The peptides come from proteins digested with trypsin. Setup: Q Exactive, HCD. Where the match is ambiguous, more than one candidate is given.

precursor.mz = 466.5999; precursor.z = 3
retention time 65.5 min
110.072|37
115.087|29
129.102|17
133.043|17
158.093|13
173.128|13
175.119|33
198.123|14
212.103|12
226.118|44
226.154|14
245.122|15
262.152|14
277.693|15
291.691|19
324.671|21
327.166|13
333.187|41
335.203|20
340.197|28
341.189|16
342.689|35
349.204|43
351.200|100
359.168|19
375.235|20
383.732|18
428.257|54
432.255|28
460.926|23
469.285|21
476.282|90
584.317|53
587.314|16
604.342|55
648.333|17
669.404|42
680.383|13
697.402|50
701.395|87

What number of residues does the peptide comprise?
It has 12 residues.

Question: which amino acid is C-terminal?
It is arginine (R).

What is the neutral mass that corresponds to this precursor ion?
1396.778 Da, i.e. (m/z − 1.00728) × 3.

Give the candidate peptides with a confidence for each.
DSRPKLPQTLSR
Match confidence: 99%

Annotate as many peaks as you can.
y1-NH3 158.093; y1 175.119; internal PQ-CO 198.123; internal PQ 226.118; internal PK 226.154; y2-NH3 245.122; y2 262.152; internal PQT 327.166; b6-H2O²⁺ 340.197; y6-NH3²⁺ 342.689; b6²⁺ 349.204; y6²⁺ 351.200; b3 359.168; y3 375.235; y11³⁺ 428.257; precursor-NH3³⁺ 460.926; internal SRPK 469.285; y4 476.282; b5 584.317; y5-NH3 587.314; y5 604.342; a6 669.404; b6 697.402; y6 701.395